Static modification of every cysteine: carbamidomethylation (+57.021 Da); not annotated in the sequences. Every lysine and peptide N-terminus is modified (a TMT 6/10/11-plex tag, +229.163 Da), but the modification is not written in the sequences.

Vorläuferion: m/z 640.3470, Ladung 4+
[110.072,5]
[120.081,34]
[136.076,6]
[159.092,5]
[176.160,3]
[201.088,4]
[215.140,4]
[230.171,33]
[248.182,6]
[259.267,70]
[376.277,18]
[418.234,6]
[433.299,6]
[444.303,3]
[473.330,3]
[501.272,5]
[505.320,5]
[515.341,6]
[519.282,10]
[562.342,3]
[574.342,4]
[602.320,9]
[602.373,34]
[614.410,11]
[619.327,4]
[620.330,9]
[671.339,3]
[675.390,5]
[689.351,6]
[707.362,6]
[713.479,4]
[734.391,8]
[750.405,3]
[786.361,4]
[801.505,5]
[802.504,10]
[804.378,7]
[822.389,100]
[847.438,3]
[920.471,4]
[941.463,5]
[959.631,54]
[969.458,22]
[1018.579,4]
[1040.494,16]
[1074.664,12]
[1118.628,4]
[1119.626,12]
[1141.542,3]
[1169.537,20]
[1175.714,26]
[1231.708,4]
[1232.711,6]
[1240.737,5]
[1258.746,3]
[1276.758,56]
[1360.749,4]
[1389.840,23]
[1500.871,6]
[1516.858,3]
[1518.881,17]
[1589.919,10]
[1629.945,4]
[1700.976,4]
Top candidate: GMTTSDFAEITTDKPEK, 0.99
Chemical formula: C103[13C]12H187N22[15N]3O37S
Theoretical neutral mass: 2557.3554 Da
Matched intensity: 72%
Backbone bonds with an ion: 15 of 16
From protein: Large ribosomal subunit protein uL2 (rplB, P42919)
Position in protein: 15-31
Annotated peaks:
[110.072,5] ?
[120.081,34] imm. F
[136.076,6] ?
[159.092,5] ?
[176.160,3] ?
[201.088,4] int. AE
[215.140,4] int. IT
[230.171,33] cleaved tag
[248.182,6] ?
[259.267,70] ?
[376.277,18] y1
[418.234,6] b2
[433.299,6] ?
[444.303,3] ?
[473.330,3] ?
[501.272,5] b3-H2O
[505.320,5] y2
[515.341,6] ?
[519.282,10] b3
[562.342,3] ?
[574.342,4] int. TDK
[602.320,9] b4-H2O
[602.373,34] y3
[614.410,11] ?
[619.327,4] ?
[620.330,9] b4
[671.339,3] ?
[675.390,5] int. TTDK
[689.351,6] b5-H2O
[707.362,6] b5
[713.479,4] ?
[734.391,8] ?
[750.405,3] ?
[786.361,4] ?
[801.505,5] ?
[802.504,10] ?
[804.378,7] b6-H2O
[822.389,100] b6
[847.438,3] ?
[920.471,4] ?
[941.463,5] a7
[959.631,54] y4
[969.458,22] b7
[1018.579,4] ?
[1040.494,16] b8
[1074.664,12] y5
[1118.628,4] ?
[1119.626,12] ?
[1141.542,3] a9
[1169.537,20] b9
[1175.714,26] y6
[1231.708,4] ?
[1232.711,6] ?
[1240.737,5] ?
[1258.746,3] y7-H2O
[1276.758,56] y7
[1360.749,4] ?
[1389.840,23] y8
[1500.871,6] y9-H2O
[1516.858,3] ?
[1518.881,17] y9
[1589.919,10] y10
[1629.945,4] ?
[1700.976,4] ?

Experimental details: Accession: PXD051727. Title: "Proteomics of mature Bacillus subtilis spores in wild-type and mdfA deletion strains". The sample was prepared from Bacillus subtilis PY79. Recorded for this sample: strain: PY79; material: mature spores; extract: high pH reversed-phase peptide fraction; fraction: 4. Protease for the digest: trypsin. What were the spectra measured on? Orbitrap Fusion.